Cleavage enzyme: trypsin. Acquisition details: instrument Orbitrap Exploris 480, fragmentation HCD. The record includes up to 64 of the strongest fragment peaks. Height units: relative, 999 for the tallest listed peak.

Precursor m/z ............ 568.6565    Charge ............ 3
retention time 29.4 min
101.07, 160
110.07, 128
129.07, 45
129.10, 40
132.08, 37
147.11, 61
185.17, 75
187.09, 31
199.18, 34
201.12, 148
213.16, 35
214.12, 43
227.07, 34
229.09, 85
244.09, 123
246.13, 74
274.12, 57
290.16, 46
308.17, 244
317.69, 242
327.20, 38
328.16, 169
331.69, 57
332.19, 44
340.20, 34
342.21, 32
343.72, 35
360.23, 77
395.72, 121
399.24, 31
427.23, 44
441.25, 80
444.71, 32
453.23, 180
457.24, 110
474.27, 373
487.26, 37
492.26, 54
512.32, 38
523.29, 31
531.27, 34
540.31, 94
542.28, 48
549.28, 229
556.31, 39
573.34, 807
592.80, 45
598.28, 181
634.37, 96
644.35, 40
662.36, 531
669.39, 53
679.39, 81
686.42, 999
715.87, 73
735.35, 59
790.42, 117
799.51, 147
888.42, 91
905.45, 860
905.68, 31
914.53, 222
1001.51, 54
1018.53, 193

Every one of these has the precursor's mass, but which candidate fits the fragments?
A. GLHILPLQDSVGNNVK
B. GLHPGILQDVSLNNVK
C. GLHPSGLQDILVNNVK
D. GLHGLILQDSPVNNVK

Option: C; peptide: GLHPSGLQDILVNNVK. Matched b and y ions per candidate: 4 for A, 4 for B, 18 for C and 5 for D.

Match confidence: 0.99
Fragment ions: 101.07 imm Q | 110.07 imm H | 129.10 y1-H2O | 147.11 y1 | 185.17 int LV-CO | 213.16 int LV | 214.12 int VN | 229.09 int NN | 244.09 int QD | 290.16 b3-H2O | 308.17 b3 | 327.20 int LVN | 328.16 int VNN | 331.69 b7^2+ | 342.21 int DIL | 343.72 y6^2+ | 360.23 y3 | 395.72 b8^2+ | 427.23 int VNNV | 441.25 int LVNN | 444.71 b9-NH3^2+ | 453.23 b9^2+ | 457.24 y4-NH3 | 474.27 y4 | 492.26 b5 | 531.27 b6-H2O | 549.28 b6 | 556.31 y5-NH3 | 573.34 y5 | 598.28 int PSGLQD | 634.37 a7 | 644.35 b7-H2O | 662.36 b7 | 669.39 y6-NH3 | 686.42 y6 | 790.42 b8 | 799.51 y7 | 888.42 b9-NH3 | 905.45 b9 | 914.53 y8 | 1001.51 b10-NH3 | 1018.53 b10